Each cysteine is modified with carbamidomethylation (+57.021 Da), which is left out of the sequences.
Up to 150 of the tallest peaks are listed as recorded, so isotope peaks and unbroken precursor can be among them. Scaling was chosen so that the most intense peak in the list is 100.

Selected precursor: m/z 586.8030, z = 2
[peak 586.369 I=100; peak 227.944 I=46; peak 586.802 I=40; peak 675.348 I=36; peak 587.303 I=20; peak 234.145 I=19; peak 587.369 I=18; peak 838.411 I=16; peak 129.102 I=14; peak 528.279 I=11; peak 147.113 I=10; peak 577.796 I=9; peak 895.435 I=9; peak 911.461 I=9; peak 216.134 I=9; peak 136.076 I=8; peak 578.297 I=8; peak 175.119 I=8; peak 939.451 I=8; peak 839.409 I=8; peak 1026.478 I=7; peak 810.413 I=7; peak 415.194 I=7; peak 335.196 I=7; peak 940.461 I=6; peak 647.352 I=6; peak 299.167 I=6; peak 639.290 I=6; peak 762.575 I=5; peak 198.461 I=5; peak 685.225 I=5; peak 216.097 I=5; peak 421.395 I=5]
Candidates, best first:
#1 REEIFYTSK [near certain]
PTMs: none; Calculated monoisotopic mass: 1171.5873 Da; Precursor error: +3.5 ppm; Intensity explained: 53%; Bond coverage: 6 of 8; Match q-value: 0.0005; Organism: Heterocephalus glaber
Interpreted peaks:
- y1, 147.113
- y2, 234.145
- y3, 335.196
- b3, 415.194
- b4, 528.279
- b5, 675.348
- b6, 838.411
- b7, 939.451
- y1-H2O, 129.102
- y2-H2O, 216.134
- a5, 647.352
- a6, 810.413
- a7, 911.461
- prec-H2O^2+, 577.796
- prec^2+, 586.802
- imm. Y, 136.076
- prec-H2O^2+ M+1, 578.297
- prec^2+ M+1, 587.303
- b6 M+1, 839.409
- b7 M+1, 940.461

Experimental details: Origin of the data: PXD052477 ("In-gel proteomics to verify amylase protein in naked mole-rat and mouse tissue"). Species listed for the study: Mus musculus and Heterocephalus glaber. Experimental condition: extract: in-gel tryptic digest. The protease used was trypsin. MS instrument: Orbitrap Exploris 480 | fragmentation: HCD.